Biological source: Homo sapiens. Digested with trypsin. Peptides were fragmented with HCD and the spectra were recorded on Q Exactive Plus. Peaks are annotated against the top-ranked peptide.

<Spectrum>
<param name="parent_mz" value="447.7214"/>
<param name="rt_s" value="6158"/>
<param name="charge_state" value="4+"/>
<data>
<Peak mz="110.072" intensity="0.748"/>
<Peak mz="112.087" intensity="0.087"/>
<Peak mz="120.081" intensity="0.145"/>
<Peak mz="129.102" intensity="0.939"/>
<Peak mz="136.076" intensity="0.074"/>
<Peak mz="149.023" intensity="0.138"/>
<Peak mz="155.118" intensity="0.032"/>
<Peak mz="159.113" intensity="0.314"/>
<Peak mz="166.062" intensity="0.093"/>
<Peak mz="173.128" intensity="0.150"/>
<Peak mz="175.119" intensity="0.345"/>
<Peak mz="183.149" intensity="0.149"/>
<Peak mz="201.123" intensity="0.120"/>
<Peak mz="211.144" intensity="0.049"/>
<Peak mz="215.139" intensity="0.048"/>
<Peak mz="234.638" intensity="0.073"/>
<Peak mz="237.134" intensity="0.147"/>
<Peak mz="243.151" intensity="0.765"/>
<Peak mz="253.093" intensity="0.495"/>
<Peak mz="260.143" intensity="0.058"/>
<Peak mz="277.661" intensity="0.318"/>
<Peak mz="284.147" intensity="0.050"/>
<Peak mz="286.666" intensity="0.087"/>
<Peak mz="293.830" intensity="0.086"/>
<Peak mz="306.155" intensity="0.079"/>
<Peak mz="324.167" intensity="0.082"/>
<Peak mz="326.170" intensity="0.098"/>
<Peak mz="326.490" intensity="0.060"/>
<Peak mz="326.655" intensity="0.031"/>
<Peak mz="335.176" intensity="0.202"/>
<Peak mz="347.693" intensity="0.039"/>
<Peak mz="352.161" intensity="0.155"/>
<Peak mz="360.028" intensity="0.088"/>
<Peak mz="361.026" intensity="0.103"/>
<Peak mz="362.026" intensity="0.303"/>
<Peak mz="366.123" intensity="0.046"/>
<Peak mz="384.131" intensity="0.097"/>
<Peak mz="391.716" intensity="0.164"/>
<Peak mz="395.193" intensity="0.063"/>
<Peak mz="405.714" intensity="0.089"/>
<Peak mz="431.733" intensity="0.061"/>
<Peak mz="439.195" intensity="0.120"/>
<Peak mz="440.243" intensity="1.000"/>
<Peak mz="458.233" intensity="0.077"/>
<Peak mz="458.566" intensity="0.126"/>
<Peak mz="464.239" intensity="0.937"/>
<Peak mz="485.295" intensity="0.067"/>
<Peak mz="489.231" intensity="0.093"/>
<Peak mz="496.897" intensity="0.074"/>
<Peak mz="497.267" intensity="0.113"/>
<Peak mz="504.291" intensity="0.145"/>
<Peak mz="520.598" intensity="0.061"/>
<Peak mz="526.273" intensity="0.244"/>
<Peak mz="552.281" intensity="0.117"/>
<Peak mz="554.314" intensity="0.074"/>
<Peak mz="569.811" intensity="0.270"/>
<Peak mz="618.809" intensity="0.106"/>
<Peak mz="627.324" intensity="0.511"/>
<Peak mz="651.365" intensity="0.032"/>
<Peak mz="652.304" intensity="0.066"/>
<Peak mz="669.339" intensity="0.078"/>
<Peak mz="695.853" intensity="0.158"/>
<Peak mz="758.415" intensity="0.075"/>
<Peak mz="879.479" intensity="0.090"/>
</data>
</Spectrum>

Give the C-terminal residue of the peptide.
R (arginine).

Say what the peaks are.
110.072: Imm-H
112.087: Imm-R-NH3
173.128: a2
175.119: y1
183.149: internal-PL-CO
201.123: b2
211.144: internal-PL
234.638: y4-NH3²⁺
237.134: internal-VH
243.151: y4²⁺
253.093: internal-HD
260.143: internal-MK
277.661: y5-H3PO4²⁺
306.155: internal-SVH-H2O
324.167: internal-SVH
326.170: internal-PLD
326.490: y8³⁺
326.655: y5²⁺
335.176: y6-H3PO4²⁺
352.161: internal-VHD
391.716: y7-H3PO4²⁺
439.195: internal-SVHD
440.243: y8-H3PO4²⁺
485.295: y4
489.231: y8²⁺
496.897: y12³⁺
504.291: y9-H3PO4²⁺
552.281: b5
554.314: y5-H3PO4
569.811: y10-H3PO4²⁺
618.809: y10²⁺
627.324: y11-H3PO4²⁺
652.304: y5
669.339: y6-H3PO4
695.853: y12-H3PO4²⁺
879.479: y8-H3PO4

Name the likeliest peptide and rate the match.
LSVHDMKPLDS(+79.97)PGRR
Probability: 0.99

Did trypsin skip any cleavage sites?
Missed cleavage count: 1; located after R14.